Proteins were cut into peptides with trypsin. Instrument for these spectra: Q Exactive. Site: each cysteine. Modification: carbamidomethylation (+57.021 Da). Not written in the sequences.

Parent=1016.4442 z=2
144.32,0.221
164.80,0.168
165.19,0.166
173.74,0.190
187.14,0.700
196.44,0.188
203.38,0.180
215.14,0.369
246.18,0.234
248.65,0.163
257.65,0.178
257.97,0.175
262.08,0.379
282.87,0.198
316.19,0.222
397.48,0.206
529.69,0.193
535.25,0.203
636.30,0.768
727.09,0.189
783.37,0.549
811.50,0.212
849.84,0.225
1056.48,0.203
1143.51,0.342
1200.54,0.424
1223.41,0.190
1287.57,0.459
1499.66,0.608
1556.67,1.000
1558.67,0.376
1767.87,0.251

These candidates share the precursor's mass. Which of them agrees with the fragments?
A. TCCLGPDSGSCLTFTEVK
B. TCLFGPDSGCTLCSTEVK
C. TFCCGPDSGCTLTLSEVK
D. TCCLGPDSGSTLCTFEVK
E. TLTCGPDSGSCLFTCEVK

(E)
b and y ions that find a matching peak: 2 for A, 2 for B, 1 for C, 3 for D and 12 for E.

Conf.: 0.99
Ion assignments: a2+ = 187.14, b2+ = 215.14, y2+ = 246.18, internal TC = 262.08, b3+ = 316.19, y4+ = 535.25, y5+ = 636.30, y6+ = 783.37, y15-H2O++ = 849.84, y8+ = 1056.48, y9+ = 1143.51, y10+ = 1200.54, y11+ = 1287.57, y13+ = 1499.66, y14+ = 1556.67